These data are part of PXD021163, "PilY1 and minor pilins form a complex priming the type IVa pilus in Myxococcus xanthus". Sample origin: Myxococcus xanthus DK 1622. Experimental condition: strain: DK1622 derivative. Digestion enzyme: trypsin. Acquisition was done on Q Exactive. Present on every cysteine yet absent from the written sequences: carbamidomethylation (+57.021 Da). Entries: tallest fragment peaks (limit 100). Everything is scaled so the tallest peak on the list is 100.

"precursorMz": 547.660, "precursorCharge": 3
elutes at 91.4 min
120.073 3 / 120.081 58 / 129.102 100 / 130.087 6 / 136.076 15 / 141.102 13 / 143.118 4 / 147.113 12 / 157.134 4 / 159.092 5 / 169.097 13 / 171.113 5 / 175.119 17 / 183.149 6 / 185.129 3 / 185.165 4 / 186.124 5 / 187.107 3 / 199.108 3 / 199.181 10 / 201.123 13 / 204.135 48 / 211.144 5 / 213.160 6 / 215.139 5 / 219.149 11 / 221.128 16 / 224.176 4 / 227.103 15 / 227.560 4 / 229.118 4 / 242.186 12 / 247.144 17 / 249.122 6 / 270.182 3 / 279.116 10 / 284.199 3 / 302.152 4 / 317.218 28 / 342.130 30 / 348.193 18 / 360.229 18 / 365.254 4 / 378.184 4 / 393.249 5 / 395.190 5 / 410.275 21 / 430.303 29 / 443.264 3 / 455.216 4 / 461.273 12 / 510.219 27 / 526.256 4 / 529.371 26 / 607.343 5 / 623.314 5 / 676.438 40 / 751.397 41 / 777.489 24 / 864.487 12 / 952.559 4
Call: KLPAPEDLTFVLIGK, 99%
PTMs: none | Molecular formula: C78H129N17O21 | Calculated monoisotopic mass: 1639.9549 Da | Backbone bonds with an ion: 10 of 14 | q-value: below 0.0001 | Order taken from the database: K1-L2, P3-A4, P5-D7
Fragment matches: y1 +K = 147.113 | y2 +G = 204.135 | y3 +I = 317.218 | y4 +L = 430.303 | y5 +V = 529.371 | y6 +F = 676.438 | y7 +T = 777.489 | b2 +KL = 242.186 | b4 +PA = 410.275 | b7 +PED = 751.397 | b8 +L = 864.487 | y1-H2O = 129.102 | y1-NH3 = 130.087 | y2-H2O = 186.124 | y2-NH3 = 187.107 | y11-H2O++ = 607.343 | b2-H2O = 224.176 | b4-NH3 = 393.249 | int(PA-CO) = 141.102 | int(IG-CO) = 143.118 | int(PA) = 169.097 | int(IG) = 171.113 | int(LP-CO) = 183.149 | int(VL-CO) = 185.165 | int(PE-CO) = 199.108 | int(DL-CO) = 201.123 | int(LP) = 211.144 | int(VL) = 213.160 | int(LT) = 215.139 | int(FV-CO) = 219.149 | int(TF-CO) = 221.128 | int(PE) = 227.103 | int(DL) = 229.118 | int(FV) = 247.144 | int(TF) = 249.122 | int(LIG) = 284.199 | int(PED) = 342.130 | int(TFV) = 348.193 | int(FVL) = 360.229 | int(PAPE) = 395.190 | int(PEDL) = 455.216 | int(LTFV) = 461.273 | int(PAPED) = 510.219 | immonium F = 120.081